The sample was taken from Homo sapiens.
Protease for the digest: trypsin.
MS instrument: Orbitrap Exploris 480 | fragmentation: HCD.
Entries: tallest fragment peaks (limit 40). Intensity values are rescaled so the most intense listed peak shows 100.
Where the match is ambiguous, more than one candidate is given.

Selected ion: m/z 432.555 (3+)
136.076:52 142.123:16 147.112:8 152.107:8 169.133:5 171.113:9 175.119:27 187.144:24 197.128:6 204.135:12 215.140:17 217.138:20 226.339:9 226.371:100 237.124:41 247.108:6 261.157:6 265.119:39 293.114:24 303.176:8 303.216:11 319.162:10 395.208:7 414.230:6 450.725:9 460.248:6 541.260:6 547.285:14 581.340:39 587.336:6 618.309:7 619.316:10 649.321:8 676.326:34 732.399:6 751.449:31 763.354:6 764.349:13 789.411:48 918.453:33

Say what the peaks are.
175.12	y1
303.22	y2
547.29	y4
676.33	y5
789.41	y6
395.21	y6^2+
918.45	y7
541.26	y8^2+
215.14	b2
450.73	y7-18^2+
197.13	b2-18
187.14	a2
136.08	immonium Y

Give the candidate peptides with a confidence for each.
LTYEIEDEKR - confident, 99%

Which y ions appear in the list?
y1, y2, y4, y5, y6, y7 and y8.

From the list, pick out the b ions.
b2.

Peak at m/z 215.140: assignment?
m/z 215.140 corresponds to b2, i.e. the first 2 residues (LT), charge 1+.